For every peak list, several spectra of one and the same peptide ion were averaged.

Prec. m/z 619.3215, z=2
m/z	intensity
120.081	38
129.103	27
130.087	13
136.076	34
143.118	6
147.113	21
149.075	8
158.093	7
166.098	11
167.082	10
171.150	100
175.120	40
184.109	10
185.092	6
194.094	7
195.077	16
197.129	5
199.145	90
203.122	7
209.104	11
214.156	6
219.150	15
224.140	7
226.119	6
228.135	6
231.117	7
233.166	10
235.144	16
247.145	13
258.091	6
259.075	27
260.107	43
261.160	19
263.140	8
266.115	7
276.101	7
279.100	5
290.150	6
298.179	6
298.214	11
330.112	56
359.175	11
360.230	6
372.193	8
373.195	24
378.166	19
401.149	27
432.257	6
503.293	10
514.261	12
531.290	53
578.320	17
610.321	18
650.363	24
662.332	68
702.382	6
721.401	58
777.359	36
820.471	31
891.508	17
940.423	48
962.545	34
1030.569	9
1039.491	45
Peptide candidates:
1. QM[Oxidation]AAVAFASVAR (near certain)
PTMs: oxidation on M2
Molecular formula: C53H88N16O16S
Monoisotopic mass: 1236.6285 Da
Cleavages seen: 8 of 11
Order not shown by the fragments: Q1-M2, S9-A11
Annotated peaks:
y7 721.401
b3-NH3 330.112
y1 175.120
imm F 120.081
y10 962.545
y8 820.471
b2-NH3 259.075
b4-NH3 401.149
y6 650.363
parent-H2O++ 610.321
y9 891.508
y5 503.293
b2 276.101
y1-NH3 158.093
internal AFA 290.150
y4 432.257
b2-H2O 258.091

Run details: This sample is of Escherichia coli origin. The data were collected using HCD fragmentation.